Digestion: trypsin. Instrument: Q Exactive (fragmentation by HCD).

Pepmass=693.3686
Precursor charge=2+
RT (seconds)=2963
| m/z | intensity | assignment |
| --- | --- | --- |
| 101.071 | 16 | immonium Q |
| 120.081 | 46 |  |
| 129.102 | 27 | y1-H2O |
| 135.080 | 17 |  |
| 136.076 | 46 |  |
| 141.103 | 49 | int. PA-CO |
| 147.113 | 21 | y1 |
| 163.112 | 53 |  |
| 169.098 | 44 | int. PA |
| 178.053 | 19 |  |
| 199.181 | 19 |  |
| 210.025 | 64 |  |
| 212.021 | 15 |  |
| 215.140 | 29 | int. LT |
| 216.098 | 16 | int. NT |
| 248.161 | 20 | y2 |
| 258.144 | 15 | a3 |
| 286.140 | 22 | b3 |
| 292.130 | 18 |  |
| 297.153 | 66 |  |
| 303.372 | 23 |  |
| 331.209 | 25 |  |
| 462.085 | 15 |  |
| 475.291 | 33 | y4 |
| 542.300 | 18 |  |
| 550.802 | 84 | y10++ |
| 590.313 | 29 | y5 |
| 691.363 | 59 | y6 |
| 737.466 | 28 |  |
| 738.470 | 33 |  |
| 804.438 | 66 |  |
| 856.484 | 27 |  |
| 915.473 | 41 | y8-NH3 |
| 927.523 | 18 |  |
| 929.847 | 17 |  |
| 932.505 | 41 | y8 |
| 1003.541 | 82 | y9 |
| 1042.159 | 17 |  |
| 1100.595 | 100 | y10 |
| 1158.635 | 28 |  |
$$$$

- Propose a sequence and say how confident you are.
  {"DGLPAQLTDLNTK": "confident"}

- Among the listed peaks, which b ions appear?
  b3.